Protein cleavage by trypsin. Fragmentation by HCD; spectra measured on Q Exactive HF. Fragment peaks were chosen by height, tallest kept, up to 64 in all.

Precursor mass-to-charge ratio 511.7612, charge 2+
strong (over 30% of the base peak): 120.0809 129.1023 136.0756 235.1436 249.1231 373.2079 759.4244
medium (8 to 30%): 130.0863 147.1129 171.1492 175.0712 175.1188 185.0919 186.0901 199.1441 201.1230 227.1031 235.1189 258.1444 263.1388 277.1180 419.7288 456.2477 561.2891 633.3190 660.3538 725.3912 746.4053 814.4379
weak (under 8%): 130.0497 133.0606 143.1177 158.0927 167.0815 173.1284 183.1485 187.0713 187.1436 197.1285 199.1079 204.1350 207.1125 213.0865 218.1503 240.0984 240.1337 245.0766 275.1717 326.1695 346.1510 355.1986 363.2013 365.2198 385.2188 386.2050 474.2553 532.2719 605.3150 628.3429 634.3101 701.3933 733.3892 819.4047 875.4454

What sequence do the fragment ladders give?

In neutral form, the 2+ precursor at m/z 511.7612 has a mass of 1021.508 Da.

Reading from the C-terminal end, the y series starts at water plus a proton (19.018):
y1 147.1129: +128.0951 = K
y2 275.1717: +128.0588 = Q
y4 532.2719: +257.1002 = possibly A + W, or E + Q
y5 633.3190: +101.0471 = T
y6 746.4053: +113.0863 = L/I
y7 875.4454: +129.0401 = E
Remaining mass between the last y ion and MH+: 147.07 = F

From these steps alone: FELT[gap 257.1002]QK. Leu and Ile weigh the same, so both are written L.

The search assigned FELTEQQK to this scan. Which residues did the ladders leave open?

- EQ: calculated 257.101, observed 257.1002
Total: 1021.508 Da calculated, 1021.508 Da from the precursor.

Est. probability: 0.99
Peak annotations:
m/z 120.0809: F immonium
m/z 129.1023: y1-H2O
m/z 130.0863: y1-NH3
m/z 147.1129: y1
m/z 249.1231: a2
m/z 258.1444: y2-NH3
m/z 275.1717: y2
m/z 277.1180: b2
m/z 385.2188: y3-H2O
m/z 386.2050: y3-NH3
m/z 532.2719: y4
m/z 633.3190: y5
m/z 746.4053: y6
m/z 875.4454: y7